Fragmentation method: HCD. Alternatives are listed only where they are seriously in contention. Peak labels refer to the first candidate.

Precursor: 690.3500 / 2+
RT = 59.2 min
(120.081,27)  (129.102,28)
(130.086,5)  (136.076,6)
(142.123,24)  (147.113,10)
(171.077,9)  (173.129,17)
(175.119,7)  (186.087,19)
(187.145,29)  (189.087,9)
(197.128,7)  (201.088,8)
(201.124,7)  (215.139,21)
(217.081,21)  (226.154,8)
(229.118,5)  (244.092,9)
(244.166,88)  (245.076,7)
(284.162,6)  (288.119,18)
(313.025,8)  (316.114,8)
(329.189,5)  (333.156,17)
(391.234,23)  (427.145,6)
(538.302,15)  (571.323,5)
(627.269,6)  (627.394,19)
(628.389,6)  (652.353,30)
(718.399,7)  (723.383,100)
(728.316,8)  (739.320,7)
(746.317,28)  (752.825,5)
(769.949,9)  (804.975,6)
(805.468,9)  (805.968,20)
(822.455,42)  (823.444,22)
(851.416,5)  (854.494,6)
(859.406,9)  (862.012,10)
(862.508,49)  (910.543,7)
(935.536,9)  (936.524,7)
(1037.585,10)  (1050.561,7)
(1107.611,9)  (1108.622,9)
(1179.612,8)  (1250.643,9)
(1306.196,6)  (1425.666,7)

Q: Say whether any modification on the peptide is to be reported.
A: No reportable modification.

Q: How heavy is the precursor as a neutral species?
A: A neutral mass of 1378.685 Da follows from (m/z − 1.00728) × 2.

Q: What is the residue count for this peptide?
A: 12 amino acid residues.

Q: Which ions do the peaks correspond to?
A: 147.113 is y1 +K, 244.166 is y2 +P, 391.234 is y3 +F, 538.302 is y4 +F, 652.353 is y5 +N, 723.383 is y6 +A, 822.455 is y7 +V, 935.536 is y8 +L, 1050.561 is y9 +D, 1179.612 is y10 +E, 1250.643 is y11 +A, 201.088 is b2 +EA, 129.102 is y1-18, 130.086 is y1-17, 226.154 is y2-18, 427.145 is b4-18, 316.114 is internal AED, 333.156 is internal ANF, 120.081 is F immonium

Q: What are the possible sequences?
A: {"EAEDLVANFFPK": 0.99}

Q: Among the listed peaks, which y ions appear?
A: y1, y2, y3, y4, y5, y6, y7, y8, y9, y10 and y11.

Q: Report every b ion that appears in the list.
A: b2.